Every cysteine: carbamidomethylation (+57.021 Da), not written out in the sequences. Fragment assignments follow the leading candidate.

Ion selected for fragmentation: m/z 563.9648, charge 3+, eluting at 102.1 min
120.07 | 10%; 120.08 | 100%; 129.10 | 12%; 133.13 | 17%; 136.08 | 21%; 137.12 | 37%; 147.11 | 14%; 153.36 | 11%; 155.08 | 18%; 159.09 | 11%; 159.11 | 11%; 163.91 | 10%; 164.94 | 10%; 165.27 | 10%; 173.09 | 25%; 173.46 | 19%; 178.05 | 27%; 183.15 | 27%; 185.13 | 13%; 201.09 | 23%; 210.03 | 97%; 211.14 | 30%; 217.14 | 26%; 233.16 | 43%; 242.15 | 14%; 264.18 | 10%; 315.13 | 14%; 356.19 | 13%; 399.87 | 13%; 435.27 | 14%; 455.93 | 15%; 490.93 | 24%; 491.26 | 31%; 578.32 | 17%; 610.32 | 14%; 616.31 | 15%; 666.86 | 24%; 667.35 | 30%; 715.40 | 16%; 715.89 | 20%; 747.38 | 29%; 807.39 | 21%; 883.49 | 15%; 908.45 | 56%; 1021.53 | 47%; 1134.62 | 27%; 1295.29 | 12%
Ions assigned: y1 +R(+10.01) (185.13), y3 +LH (435.27), y6 +ENE (807.39), y7 +T (908.45), y8 +L (1021.53), y9 +L (1134.62), b2 +AE (201.09), b3 +N (315.13), b8 (883.49), a2 (173.09), internal-NLQ (356.19)
Possible peptides:
  AENLQLLTENELHR(+10.01) | 99%
Modified residues: a heavy SILAC label on R14; Chemical formula: C65[13C]6H118N18[15N]4O25; Calculated monoisotopic mass: 1688.8721 Da; Error: +0.3 ppm; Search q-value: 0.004; Measured neutral mass: 1688.873 Da; Stretches of unproven order: A1-E2, L4-Q5, E9-E11, L12-H13

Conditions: Biological source: Homo sapiens. The proteins were cleaved with trypsin. Data were collected with HCD fragmentation on Orbitrap Fusion.